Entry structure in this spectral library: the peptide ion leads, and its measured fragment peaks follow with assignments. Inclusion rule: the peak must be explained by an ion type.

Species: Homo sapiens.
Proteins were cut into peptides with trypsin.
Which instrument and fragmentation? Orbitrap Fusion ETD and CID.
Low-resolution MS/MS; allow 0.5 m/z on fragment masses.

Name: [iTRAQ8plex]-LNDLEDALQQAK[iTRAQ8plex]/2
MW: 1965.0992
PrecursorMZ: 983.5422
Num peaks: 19
451.43 34 y_1
522.34 25 y_2
630.35 27 b_3-NH3
647.38 63 b_3
760.48 32 b_4
861.51 23 a_5
889.52 32 b_5
962.59 100 y_6
963.60 40 y_6+i
974.54 48 p-H2O²⁺
1004.59 69 b_6
1005.55 43 b_6+i
1077.62 26 y_7
1188.76 35 b_8
1316.75 33 b_9
1317.76 25 b_9+i
1319.76 46 y_9
1320.81 24 y_9+i
1515.74 23 b_11
Estimated confidence: 90%

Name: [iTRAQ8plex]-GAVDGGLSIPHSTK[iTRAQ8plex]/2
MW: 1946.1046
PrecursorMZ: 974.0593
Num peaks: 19
433.39 8 b_2
532.36 8 b_3
639.47 11 y_3
647.41 52 b_4
648.41 13 b_4+i
855.49 14 y_5-H2O
873.58 100 y_5
943.47 14 b_8-H2O
944.53 9 b_8-H2O+i
961.56 9 b_8
962.49 6 b_8+i
965.07 22 p-H2O²⁺
1056.61 36 b_9-H2O or y_7-NH3
1073.66 13 y_7
1074.63 42 b_9
1075.61 19 b_9+i
1300.78 43 y_10
1301.83 24 y_10+i
1415.75 6 y_11
Estimated confidence: 99%

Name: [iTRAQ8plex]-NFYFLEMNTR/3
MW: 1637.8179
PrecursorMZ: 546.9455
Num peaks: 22
373.27 9 y_6-H2O²⁺ or y_3-NH3
382.23 17 y_6²⁺
390.29 24 y_3
455.80 10 y_7²⁺
486.30 8 b_5-H2O²⁺
495.29 50 b_5²⁺
521.28 19 y_4
522.34 9 y_4+i
528.32 100 y_8-H2O²⁺
537.30 85 y_8²⁺
559.79 12 b_6²⁺
566.36 13 b_2
625.31 7 b_7²⁺
632.36 8 y_5-H2O
650.32 35 y_5
651.40 11 y_5+i
729.41 18 b_3
730.39 7 b_3+i
763.39 15 y_6
876.48 26 b_4
877.45 13 b_4+i
910.45 9 y_7
Estimated confidence: 99%

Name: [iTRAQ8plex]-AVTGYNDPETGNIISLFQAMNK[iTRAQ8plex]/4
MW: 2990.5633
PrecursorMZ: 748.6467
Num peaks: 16
451.42 15 y_1
475.35 34 b_2
565.34 25 y_2
576.34 20 b_3
633.41 49 b_4
634.38 16 b_4+i
678.40 18 y_3-H2O or y_9²⁺
696.39 22 y_3
796.36 14 b_5
818.94 17 b_13²⁺
820.49 24 y_12²⁺
875.50 23 b_14²⁺
984.05 100 y_15²⁺
1025.52 55 b_7
1026.51 26 b_7+i
1041.56 27 y_16²⁺
Estimated confidence: 99%